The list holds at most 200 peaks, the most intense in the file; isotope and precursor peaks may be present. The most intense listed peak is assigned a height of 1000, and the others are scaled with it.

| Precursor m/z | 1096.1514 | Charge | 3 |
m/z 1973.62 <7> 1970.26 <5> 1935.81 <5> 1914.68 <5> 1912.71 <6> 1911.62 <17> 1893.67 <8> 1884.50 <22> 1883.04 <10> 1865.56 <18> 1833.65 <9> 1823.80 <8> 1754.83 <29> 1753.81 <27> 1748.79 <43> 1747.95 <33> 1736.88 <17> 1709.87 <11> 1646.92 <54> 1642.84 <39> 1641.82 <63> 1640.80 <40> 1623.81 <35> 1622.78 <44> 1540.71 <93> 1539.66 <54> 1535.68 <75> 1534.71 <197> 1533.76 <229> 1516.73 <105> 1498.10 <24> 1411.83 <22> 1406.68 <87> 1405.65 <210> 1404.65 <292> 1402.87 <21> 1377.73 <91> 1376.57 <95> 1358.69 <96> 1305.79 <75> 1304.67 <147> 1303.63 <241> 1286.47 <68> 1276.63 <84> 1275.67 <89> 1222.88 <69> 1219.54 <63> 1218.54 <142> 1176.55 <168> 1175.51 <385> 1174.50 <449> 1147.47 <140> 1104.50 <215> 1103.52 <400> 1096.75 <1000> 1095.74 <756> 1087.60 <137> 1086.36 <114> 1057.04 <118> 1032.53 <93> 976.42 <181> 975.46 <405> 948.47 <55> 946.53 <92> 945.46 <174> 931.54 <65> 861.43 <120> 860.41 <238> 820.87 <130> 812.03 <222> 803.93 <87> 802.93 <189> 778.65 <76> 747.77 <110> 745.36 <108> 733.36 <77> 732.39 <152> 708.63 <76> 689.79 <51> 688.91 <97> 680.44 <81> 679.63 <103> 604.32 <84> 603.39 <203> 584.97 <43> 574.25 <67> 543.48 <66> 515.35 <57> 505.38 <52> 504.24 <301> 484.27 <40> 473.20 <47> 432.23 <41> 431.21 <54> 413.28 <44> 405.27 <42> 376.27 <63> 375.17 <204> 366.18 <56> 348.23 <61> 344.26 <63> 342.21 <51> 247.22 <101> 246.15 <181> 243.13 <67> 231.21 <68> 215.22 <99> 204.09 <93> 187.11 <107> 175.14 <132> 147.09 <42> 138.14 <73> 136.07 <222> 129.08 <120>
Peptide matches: {"KQEEDDSLSDAGTYTIETEAQDQEVEEAR": "almost certain"}
Formula: C133H208N36O61 | Monoisotopic mass: 3285.4281 Da | Error: +1.3 ppm | Explained intensity: 61% | Backbone bonds with an ion: 24 of 28 | Taxon: Mus musculus | Neutral mass: 3285.432 Da | Residues the ladder does not order: K1-Q2, S7-L8
Annotation: 175.14 y1, 246.15 y2, 375.17 y3, 504.24 y4, 603.39 y5, 732.39 y6, 860.41 y7, 975.46 y8, 1103.52 y9, 1174.50 y10, 1303.63 y11, 1404.65 y12, 1533.76 y13, 1646.92 y14, 1747.95 y15, 129.08 b2++, 515.35 b4, 745.36 b6, 945.46 b8, 473.20 b8++, 1032.53 b9, 1147.47 b10, 574.25 b10++, 1218.54 b11, 1275.67 b12, 1376.57 b13, 688.91 b13++, 1539.66 b14, 1640.80 b15, 820.87 b15++, 1753.81 b16, 1883.04 b17, 1057.04 b19++, 1286.47 y11-NH3, 1516.73 y13-NH3, 812.03 b15-H2O++, 1736.88 b16-NH3, 136.07 imm Y, 376.27 y3 13C, 505.38 y4 13C, 604.32 y5 13C, 733.36 y6 13C, 861.43 y7 13C, 946.53 b8 13C, 976.42 y8 13C, 1104.50 y9 13C, 1175.51 y10 13C, 1219.54 b11 13C, 1276.63 b12 13C, 1304.67 y11 13C, 1377.73 b13 13C, 1405.65 y12 13C, 1534.71 y13 13C, 1748.79 y15 13C, 1754.83 b16 13C

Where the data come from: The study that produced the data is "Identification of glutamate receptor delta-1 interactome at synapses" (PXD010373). Derived from Mus musculus. Recorded for this sample: strain: Swiss; material: brain synaptic membrane fraction; time: postnatal day 15; extract: immunoprecipitation, on-bead tryptic digest. Proteolysis: trypsin. Instrument and fragmentation method: Orbitrap Fusion Lumos, HCD. Expect fragment mass errors of up to 0.5 m/z.